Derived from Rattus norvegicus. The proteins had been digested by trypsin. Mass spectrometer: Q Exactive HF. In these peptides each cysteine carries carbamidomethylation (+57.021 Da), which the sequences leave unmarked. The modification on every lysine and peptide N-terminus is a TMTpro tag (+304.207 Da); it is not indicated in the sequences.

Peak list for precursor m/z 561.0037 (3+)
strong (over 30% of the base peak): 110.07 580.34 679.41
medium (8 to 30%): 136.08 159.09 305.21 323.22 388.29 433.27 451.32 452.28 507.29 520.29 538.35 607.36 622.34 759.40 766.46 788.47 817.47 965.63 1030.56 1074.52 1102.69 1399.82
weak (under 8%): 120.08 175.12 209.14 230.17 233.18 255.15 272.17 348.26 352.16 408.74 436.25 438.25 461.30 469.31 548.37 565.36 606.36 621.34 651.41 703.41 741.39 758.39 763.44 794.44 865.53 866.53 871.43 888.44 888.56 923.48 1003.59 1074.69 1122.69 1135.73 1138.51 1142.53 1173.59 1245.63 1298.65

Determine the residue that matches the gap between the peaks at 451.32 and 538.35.
Between the peaks lies a gap of 87.03, matching serine (S), for which the residue mass is 87.03.

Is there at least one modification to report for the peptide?
No reportable modification.

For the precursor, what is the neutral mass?
1679.989 Da, found by subtracting 1.00728 from the m/z and multiplying the difference by 3.

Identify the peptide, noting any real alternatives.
{"FQVHVDISK": 0.99}

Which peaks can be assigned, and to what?
110.07 -> imm(H), 120.08 -> imm(F), 305.21 -> whole tag, 352.16 -> HVD internal, 408.74 -> b4++, 433.27 -> y5++, 451.32 -> y1, 452.28 -> b1, 538.35 -> y2, 580.34 -> b2, 606.36 -> y8-H2O++, 651.41 -> a3, 679.41 -> b3, 766.46 -> y4, 865.53 -> y5, 1030.56 -> b6

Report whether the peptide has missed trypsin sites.
Missed sites: 0.